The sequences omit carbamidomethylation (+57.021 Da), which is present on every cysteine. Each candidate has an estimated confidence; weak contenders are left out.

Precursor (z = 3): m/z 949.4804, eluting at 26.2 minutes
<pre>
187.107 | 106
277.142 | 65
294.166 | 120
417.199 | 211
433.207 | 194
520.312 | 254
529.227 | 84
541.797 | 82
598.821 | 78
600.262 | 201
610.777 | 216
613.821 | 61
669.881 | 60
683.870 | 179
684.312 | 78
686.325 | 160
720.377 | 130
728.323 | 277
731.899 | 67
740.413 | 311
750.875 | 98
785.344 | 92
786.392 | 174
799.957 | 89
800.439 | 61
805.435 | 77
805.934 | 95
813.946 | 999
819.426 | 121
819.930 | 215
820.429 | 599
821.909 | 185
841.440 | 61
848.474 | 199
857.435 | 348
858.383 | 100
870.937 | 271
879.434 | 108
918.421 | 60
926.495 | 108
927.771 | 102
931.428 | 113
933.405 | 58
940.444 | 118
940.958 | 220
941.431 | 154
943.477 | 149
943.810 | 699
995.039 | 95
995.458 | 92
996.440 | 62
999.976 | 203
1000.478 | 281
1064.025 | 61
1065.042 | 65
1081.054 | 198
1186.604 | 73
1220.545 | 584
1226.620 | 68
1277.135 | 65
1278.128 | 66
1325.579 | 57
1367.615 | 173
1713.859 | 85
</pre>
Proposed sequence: HRSPLEKPHNGLLFPQHGDYQYGR - 99%
Chemical formula: C128H188N40O35
Intensity explained: 52%
Residues the ladder does not order: H1-R2, S3-E6, P8-H9, G11-L12, P15-Q16, G18-D19, Y20-Q21, Y22-R24
Ion assignments: y5 = 686.325; y7 = 858.383; y10 = 1220.545; y10++ = 610.777; y11 = 1367.615; y11++ = 684.312; y17++ = 999.976; y18++ = 1064.025; y22++ = 1277.135; b2 = 294.166; b6 = 720.377; b7 = 848.474; b9++ = 541.797; b10++ = 598.821; b12++ = 683.870; b13++ = 740.413; b14++ = 813.946; b16++ = 926.495; b17++ = 995.039; b19++ = 1081.054; b21++ = 1226.620; b2-NH3 = 277.142; b13-NH3++ = 731.899; b14-NH3++ = 805.435; precursor-H2O+++ = 943.477; precursor-NH3+++ = 943.810; b14-NH3++ isotope = 805.934; y17++ isotope = 1000.478

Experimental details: Sample conditions: run type: standard. Fragmentation used: HCD. Source: synthetic peptides.